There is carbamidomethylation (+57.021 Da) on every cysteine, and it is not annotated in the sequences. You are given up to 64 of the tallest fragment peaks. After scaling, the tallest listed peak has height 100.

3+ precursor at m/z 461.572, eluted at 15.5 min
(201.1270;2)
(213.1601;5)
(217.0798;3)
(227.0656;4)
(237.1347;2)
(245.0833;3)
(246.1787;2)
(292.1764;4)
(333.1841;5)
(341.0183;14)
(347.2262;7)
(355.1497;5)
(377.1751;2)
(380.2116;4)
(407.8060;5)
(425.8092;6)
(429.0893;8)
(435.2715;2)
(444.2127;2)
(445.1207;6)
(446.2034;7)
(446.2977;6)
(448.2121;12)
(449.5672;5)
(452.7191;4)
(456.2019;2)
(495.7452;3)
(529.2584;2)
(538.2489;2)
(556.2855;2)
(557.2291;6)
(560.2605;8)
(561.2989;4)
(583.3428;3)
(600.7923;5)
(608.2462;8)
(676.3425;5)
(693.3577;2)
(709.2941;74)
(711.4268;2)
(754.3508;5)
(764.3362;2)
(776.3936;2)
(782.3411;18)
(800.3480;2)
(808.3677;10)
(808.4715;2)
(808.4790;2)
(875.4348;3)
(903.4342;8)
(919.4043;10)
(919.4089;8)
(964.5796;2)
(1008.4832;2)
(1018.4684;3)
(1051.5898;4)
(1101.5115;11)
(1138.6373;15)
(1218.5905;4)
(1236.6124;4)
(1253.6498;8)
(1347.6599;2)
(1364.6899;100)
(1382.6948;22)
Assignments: a2 217.0798 | b2-18 227.0656 | y2 246.1787 | y5(2+) 292.1764 | y3 347.2262 | y11(3+) 380.2116 | y4 446.2977 | b5-18 557.2291 | b11-18(2+) 560.2605 | y11-17(2+) 561.2989 | y7 711.4268 | b8-18 782.3411 | b8 800.3480 | y8 808.4715 | b9-18 919.4043 | y9 964.5796 | b10-18 1018.4684 | y10 1051.5898 | y11 1138.6373 | b12-18 1218.5905 | b12 1236.6124 | y12 1253.6498 | p 1382.6948
Leading candidate: EDSSRPGAHVTVK
Assignment confidence: confident, 99%
Elemental formula: C57H95N19O21

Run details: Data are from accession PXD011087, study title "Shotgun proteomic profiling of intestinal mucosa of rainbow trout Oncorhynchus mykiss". The sample is from Oncorhynchus mykiss. Experimental condition: material: posterior intestinal mucosa; treatment: mock exposure (sterile tryptic soya broth); time: 3 days post exposure; extract: FASP tryptic digest. The peptides result from digestion with trypsin. Mass spectrometer: TripleTOF 5600.